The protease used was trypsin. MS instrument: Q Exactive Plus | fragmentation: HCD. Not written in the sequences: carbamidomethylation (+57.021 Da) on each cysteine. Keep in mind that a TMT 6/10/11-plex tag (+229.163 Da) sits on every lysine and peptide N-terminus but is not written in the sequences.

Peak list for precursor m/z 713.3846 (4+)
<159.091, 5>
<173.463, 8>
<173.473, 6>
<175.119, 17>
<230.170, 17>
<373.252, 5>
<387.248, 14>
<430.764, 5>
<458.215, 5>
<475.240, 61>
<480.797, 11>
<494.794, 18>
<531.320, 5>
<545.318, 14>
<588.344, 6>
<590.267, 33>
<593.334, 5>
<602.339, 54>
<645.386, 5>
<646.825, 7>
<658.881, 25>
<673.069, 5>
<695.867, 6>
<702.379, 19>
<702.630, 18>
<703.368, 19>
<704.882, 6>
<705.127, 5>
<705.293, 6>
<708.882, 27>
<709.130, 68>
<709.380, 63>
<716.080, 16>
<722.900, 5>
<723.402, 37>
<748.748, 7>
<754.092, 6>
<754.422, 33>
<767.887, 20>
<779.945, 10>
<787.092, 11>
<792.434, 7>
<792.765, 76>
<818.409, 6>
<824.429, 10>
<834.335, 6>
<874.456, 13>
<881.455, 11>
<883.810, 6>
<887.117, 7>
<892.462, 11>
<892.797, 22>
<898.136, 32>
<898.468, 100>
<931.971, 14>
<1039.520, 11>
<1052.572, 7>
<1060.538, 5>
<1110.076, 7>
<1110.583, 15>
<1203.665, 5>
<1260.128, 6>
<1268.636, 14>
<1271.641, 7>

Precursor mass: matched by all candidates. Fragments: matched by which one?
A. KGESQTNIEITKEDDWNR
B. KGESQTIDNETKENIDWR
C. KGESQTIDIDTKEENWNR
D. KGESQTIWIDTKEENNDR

Chosen: A (KGESQTNIEITKEDDWNR). For the b and y ions, the match counts are 25 for A, 10 for B, 11 for C and 9 for D.

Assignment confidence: 99%
Peak identities:
175.119	y1
475.240	y3
590.267	y4
705.293	y5
834.335	y6
646.825	y8(2+)
703.368	y9(2+)
767.887	y10(2+)
824.429	y11(2+)
881.455	y12(2+)
931.971	y13(2+)
1039.520	y15(2+)
387.248	b3(2+)
430.764	b4(2+)
494.794	b5(2+)
545.318	b6(2+)
1203.665	b7
602.339	b7(2+)
658.881	b8(2+)
723.402	b9(2+)
779.945	b10(2+)
673.069	b12(3+)
716.080	b13(3+)
754.422	b14(3+)
792.765	b15(3+)
458.215	y3-NH3
593.334	b7-H2O(2+)
708.882	precursor-H2O(4+)
709.130	precursor-NH3(4+)
159.091	imm. W
230.170	tag ion
709.380	precursor-NH3(4+) M+1